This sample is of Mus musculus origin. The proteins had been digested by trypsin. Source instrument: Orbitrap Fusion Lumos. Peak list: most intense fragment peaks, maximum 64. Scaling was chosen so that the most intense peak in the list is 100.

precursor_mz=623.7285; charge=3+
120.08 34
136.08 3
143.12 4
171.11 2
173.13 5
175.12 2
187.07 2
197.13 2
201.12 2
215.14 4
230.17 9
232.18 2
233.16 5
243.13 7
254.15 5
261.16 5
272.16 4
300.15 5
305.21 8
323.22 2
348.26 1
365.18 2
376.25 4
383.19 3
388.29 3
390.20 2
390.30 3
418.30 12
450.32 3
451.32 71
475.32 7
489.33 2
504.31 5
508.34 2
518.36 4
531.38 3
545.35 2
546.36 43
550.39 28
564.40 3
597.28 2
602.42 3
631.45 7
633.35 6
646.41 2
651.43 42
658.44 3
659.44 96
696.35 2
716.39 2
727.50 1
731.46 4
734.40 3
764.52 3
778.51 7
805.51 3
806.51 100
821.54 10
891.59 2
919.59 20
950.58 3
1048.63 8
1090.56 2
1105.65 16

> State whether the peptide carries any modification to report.
Yes. What should be reported: a TMTpro tag on the N-terminus and a TMTpro tag on K12.

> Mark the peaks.
y1: 451.32
y2: 550.39
y3: 651.43
y4: 764.52
y5: 821.54
y6: 950.58
b1: 418.30
b2: 475.32
b3: 546.36
b4: 659.44
b5: 806.51
b6: 919.59
b7: 1048.63
b8: 1105.65
a1: 390.30
a3: 518.36
a4: 631.45
a5: 778.51
a6: 891.59
int. GI-28: 143.12
int. GI: 171.11
int. TV-28: 173.13
int. EG: 187.07
int. IT-18: 197.13
int. TV: 201.12
int. IT: 215.14
int. IF-28: 233.16
int. LE: 243.13
int. GIT-18: 254.15
int. IF: 261.16
int. GIT: 272.16
int. LEG: 300.15
int. FLE: 390.20
imm F: 120.08
tag ion: 305.21

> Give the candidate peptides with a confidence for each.
(tmtpro)-LGAIFLEGITVK(tmtpro) - very high

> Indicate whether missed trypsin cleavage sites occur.
Zero.